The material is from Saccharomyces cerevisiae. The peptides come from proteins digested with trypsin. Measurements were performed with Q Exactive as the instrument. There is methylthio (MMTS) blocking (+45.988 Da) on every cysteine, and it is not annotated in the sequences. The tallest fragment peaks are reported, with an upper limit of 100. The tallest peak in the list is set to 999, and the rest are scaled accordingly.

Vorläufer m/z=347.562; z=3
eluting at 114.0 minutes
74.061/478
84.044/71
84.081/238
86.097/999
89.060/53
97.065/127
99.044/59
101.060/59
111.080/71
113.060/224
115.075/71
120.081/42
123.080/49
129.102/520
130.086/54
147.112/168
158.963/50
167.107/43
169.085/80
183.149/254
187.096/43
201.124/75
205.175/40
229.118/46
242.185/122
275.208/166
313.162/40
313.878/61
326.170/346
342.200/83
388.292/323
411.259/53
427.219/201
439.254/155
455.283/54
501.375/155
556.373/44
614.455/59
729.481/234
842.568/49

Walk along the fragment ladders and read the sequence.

The neutral mass of the precursor (m/z 347.562, 3+) is 1039.664 Da.

y series, reading in from the C-terminus, initial value water plus a proton (19.018):
y1 147.112: +128.094 = K
y2 275.208: +128.096 = K
y3 388.292: +113.084 = L/I
y4 501.375: +113.083 = L/I
y5 614.455: +113.080 = L/I
y6 729.481: +115.026 = D
y7 842.568: +113.087 = L/I
Step from the last y ion to MH+: 198.10 = maybe P + T; order not shown

So far the sequence reads [198.10]LDLLLKK, with masses in place of the unread parts. L is written for L/I.

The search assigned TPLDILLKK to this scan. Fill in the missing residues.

TP accounts for the 198.10 gap (calc. 198.100).
The whole peptide comes to 1039.664 Da, against 1039.664 measured.

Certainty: very strong, 99%
Marked peaks: 86.097 imm. L/I, 129.102 y1-H2O, 74.061 y1^2, 326.170 int(PLD), 388.292 y3, 84.081 imm. K-NH3, 729.481 y6, 427.219 b4, 147.112 y1, 275.208 y2, 439.254 int(PLDI), 501.375 y4, 242.185 int(LK), 342.200 int(LDI), 201.124 int(LD-CO), 313.878 y8^3, 614.455 y5, 455.283 int(LDIL), 130.086 y1-NH3, 842.568 y7, 229.118 int(LD)